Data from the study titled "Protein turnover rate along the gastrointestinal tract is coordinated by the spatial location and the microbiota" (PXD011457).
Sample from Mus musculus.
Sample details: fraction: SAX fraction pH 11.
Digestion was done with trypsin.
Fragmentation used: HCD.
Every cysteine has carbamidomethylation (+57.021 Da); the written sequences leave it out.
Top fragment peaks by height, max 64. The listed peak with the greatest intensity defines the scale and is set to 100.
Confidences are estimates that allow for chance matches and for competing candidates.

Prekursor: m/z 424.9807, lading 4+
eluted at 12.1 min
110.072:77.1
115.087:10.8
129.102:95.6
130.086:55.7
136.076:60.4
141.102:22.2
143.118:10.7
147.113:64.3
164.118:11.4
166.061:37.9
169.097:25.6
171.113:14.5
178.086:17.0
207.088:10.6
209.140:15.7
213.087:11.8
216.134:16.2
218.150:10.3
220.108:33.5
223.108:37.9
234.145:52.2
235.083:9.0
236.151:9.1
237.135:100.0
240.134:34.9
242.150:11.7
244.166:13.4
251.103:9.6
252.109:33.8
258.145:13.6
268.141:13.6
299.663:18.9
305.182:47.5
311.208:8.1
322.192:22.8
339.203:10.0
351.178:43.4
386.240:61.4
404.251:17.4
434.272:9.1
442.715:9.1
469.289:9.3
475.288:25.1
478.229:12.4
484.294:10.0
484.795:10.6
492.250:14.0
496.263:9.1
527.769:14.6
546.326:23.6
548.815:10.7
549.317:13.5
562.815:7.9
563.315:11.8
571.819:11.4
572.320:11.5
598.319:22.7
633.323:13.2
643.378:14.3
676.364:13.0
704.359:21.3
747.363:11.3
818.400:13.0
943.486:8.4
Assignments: 147.113 (y(1)), 234.145 (y(2)), 305.182 (y(3)), 404.251 (y(4)), 475.288 (y(5)), 546.326 (y(6)), 643.378 (y(7)), 322.192 (y(7)(2+)), 237.135 (b(2)), 351.178 (b(3)), 492.250 (b(9)(2+)), 527.769 (b(10)(2+)), 129.102 (y(1)-H2O), 130.086 (y(1)-NH3), 216.134 (y(2)-H2O), 386.240 (y(4)-H2O), 209.140 (a(2)), 141.102 (int(PA-CO)), 143.118 (int(AV-CO)), 169.097 (int(PA)), 171.113 (int(AV)), 240.134 (int(APA)), 242.150 (int(AAV)), 252.109 (int(HN)), 258.145 (int(VAS)), 339.203 (int(PAAV)), 496.263 (int(PAGNR)), 633.323 (int(PAGNRH)), 110.072 (immonium H)
ID: VHNPAGNRHAPAAVASK
Estimated confidence: 0.99
Also possible: none found
Monoisotopic mass: 1695.8917 Da; Precursor mass error: +1.2 ppm; Bond coverage: 10 of 16; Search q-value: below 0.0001; Observed mass: 1695.894 Da; Order not fixed by the main ion series: V1-H2, P4-H9